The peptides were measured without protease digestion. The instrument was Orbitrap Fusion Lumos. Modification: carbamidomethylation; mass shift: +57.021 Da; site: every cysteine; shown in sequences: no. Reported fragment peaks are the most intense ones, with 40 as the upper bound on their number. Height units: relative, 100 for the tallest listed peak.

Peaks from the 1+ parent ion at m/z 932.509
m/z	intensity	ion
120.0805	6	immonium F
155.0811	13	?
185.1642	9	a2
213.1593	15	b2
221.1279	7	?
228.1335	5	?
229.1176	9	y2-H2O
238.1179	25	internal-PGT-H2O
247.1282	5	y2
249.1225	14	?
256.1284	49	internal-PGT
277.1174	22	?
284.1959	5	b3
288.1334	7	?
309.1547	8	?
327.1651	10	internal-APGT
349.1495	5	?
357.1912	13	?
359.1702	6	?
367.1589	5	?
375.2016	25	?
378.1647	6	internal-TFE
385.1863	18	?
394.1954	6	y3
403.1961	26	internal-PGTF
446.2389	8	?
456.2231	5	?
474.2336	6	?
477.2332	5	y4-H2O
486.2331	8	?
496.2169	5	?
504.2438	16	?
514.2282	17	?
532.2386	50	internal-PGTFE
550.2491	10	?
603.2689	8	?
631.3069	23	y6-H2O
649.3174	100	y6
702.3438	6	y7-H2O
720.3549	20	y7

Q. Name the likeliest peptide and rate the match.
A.
  IVAPGTFEV - 99%

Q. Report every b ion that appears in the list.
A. b2 and b3.

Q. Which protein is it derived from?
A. Interleukin enhancer-binding factor 2 (ILF2, Q12905, Homo sapiens), residues 89 to 97.